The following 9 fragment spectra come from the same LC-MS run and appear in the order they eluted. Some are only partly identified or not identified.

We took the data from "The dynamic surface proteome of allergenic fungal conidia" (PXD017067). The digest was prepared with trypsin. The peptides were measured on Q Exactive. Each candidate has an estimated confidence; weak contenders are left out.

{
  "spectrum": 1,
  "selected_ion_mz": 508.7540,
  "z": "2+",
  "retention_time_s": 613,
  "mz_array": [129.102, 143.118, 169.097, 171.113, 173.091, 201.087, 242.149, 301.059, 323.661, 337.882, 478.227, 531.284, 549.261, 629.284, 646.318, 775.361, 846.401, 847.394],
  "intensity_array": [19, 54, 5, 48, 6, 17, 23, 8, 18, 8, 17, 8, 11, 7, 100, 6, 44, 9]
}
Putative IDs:
* AVAEPASTRD (near certain)
Matched peaks:
- y6, 646.318
- a2, 143.118
- b2, 171.113
- y8, 846.401
- b3, 242.149
- y6++, 323.661
- internal-AE, 201.087
- y4, 478.227
- y5, 549.261
- y6-NH3, 629.284
- y7, 775.361
- internal-AE-CO, 173.091
- internal-PA, 169.097

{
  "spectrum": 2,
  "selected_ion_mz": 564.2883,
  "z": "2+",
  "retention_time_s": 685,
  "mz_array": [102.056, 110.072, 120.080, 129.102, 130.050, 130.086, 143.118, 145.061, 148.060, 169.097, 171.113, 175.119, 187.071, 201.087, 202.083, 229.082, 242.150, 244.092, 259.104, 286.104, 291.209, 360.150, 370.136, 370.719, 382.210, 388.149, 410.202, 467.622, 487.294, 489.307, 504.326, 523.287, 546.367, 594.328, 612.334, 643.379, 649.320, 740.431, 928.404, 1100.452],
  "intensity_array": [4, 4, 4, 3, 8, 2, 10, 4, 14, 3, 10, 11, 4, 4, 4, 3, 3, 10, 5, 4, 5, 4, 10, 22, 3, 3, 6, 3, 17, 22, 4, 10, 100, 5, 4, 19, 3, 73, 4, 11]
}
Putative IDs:
* SGGGEPPSGALAK (very likely)
Matched peaks:
- y8, 740.431
- y8++, 370.719
- y7, 643.379
- internal-PPSGAL, 523.287
- internal-GGE, 244.092
- b5-H2O, 370.136
- internal-PPSGA, 410.202
- b4, 259.104
- immonium E, 102.056
- b3, 202.083
- a5, 360.150
- b2, 145.061
- b5, 388.149
- internal-GAL, 242.150
- y1-H2O, 129.102
- y1-NH3, 130.086

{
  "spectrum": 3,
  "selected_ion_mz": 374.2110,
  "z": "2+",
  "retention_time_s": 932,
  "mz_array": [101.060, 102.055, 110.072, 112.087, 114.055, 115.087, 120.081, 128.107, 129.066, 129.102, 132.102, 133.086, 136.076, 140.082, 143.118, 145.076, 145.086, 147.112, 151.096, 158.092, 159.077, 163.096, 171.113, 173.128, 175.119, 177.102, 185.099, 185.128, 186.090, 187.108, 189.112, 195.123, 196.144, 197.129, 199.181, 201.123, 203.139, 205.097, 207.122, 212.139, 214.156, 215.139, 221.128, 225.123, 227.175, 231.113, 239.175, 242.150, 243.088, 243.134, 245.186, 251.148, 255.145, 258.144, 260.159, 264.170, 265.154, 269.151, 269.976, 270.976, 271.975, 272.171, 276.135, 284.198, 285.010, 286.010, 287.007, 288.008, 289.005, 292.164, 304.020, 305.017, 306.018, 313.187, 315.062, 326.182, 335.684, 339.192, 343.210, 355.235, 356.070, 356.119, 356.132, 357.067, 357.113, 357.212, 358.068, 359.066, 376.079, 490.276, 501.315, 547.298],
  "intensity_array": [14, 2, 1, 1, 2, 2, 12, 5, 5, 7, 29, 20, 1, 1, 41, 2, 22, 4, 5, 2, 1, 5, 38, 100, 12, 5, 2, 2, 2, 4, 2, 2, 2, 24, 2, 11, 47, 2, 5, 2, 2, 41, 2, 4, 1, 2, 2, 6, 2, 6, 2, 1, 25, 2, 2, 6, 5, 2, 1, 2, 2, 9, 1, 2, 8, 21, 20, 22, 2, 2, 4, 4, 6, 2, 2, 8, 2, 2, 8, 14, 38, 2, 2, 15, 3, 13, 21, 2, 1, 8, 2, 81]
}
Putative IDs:
* SLGFAPR (very likely)
Matched peaks:
- a2, 173.128
- y5, 547.298
- y2-NH3, 255.145
- y1, 175.119
- immonium F, 120.081
- b2, 201.123
- y2, 272.171
- y3, 343.210
- y4, 490.276
- y3-NH3, 326.182
- y1-NH3, 158.092
- b3, 258.144
- internal-GFA, 276.135
- immonium R-NH3, 112.087

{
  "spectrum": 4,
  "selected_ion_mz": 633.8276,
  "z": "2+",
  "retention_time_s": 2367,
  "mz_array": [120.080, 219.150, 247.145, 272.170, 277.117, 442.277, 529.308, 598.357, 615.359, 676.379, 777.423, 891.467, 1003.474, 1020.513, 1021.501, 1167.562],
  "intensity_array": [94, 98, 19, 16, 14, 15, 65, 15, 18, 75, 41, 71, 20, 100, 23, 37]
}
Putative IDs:
* VFENTFSVAPR (near certain)
Matched peaks:
- y9, 1020.513
- a2, 219.150
- immonium F, 120.080
- y6, 676.379
- y8, 891.467
- y5, 529.308
- y7, 777.423
- y10, 1167.562
- y9-NH3, 1003.474
- b2, 247.145
- y2, 272.170
- y4, 442.277
- internal-FE, 277.117

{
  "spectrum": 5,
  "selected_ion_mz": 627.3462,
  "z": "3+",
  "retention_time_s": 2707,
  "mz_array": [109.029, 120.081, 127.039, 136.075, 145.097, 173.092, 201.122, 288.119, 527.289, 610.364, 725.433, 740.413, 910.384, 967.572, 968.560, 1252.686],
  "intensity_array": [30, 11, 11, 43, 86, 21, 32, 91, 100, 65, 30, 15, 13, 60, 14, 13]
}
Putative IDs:
* TADLAGVDGIGGKVVPGPTR (very likely)
Matched peaks:
- y5, 527.289
- b3, 288.119
- a2, 145.097
- y10, 967.572
- y7, 725.433
- b2, 173.092
- y16++, 740.413
- y13, 1252.686

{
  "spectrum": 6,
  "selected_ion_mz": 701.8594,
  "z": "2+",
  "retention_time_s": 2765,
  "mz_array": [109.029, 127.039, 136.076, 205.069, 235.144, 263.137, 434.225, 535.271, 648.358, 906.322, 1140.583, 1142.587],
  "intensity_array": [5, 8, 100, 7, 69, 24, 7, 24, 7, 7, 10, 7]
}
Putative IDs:
* YVYDLTITSAEK (very likely)
Matched peaks:
- immonium Y, 136.076
- a2, 235.144
- y5, 535.271
- b2, 263.137
- y10, 1140.583
- y6, 648.358
- y4, 434.225

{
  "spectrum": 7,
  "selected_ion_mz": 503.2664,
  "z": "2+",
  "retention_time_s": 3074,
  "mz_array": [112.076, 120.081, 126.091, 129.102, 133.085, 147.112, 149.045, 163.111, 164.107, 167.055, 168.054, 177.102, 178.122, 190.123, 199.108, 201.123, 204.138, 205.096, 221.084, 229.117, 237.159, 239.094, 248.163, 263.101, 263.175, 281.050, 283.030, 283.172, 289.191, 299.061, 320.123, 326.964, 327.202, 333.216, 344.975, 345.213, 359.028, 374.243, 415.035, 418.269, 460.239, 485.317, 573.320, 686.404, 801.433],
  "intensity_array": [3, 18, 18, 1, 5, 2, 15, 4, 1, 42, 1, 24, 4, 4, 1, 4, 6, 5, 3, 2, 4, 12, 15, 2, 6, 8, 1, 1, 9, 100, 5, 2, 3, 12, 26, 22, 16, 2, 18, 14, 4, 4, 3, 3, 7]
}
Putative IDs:
* GFDLLDPTK (near certain)
Matched peaks:
- a2, 177.102
- y3, 345.213
- immonium F, 120.081
- y2, 248.163
- y7, 801.433
- b3, 320.123
- b2, 205.096
- y4, 460.239
- y5, 573.320
- y6, 686.404
- y3-H2O, 327.202
- y1, 147.112
- y1-H2O, 129.102

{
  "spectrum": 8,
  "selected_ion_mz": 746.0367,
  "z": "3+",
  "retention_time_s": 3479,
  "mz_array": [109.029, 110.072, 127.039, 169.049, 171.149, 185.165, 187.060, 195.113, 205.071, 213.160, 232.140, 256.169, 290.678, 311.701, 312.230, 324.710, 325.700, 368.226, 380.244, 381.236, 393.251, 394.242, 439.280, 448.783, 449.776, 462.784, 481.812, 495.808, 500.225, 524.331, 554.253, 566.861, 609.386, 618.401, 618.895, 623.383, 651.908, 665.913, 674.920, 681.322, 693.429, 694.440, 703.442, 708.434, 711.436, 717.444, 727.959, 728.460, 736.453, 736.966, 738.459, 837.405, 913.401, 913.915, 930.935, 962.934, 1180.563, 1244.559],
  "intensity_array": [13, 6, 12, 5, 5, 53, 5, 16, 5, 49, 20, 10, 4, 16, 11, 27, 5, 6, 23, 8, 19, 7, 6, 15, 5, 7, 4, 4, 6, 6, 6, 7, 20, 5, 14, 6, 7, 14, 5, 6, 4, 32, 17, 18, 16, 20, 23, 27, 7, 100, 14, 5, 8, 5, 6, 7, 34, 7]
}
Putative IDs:
* VLVVSIDEHPM(ox)YVYEVDGR (likely)
Matched peaks:
- a2, 185.165
- b2, 213.160
- y10-CH4SO, 1180.563
- y2, 232.140
- b7-H2O, 708.434
- b3, 312.230
- y15++, 913.401
- y16++, 962.934
- y10, 1244.559
- immonium H, 110.072
- y16-CH4SO++, 930.935
- y7, 837.405

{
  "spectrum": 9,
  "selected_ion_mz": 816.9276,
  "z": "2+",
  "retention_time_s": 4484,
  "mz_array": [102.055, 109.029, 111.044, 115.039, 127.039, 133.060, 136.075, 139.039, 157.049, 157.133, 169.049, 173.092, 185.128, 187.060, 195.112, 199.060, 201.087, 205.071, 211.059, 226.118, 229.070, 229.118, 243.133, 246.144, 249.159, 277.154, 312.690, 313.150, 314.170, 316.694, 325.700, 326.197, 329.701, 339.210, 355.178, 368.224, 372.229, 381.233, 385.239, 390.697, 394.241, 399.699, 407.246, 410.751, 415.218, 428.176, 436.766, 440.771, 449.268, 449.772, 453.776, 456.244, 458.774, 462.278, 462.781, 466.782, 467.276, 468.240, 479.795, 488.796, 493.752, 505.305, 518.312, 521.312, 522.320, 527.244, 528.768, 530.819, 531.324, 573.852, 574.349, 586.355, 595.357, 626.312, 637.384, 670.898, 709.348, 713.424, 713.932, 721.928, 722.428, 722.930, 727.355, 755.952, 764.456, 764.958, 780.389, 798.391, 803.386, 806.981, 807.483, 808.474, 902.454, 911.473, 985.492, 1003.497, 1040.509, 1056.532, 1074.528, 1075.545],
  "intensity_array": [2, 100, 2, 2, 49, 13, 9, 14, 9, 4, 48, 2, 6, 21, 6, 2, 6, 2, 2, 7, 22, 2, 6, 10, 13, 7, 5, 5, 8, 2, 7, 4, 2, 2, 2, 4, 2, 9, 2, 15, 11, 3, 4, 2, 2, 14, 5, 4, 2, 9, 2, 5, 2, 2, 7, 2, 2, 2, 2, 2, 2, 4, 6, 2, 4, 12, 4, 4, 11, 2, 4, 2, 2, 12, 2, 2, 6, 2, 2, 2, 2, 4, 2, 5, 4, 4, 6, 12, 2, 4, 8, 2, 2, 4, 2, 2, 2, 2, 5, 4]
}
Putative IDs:
* YLPQSDVVTAIEALN (likely)
Matched peaks:
- y1, 133.060
- a2, 249.159
- y2, 246.144
- immonium Y, 136.075
- b2, 277.154
- b10, 1074.528
- b10-H2O, 1056.532
- b9, 1003.497
- immonium E, 102.055
- b7, 803.386
- b8, 902.454
- y2-NH3, 229.118
- b9-H2O, 985.492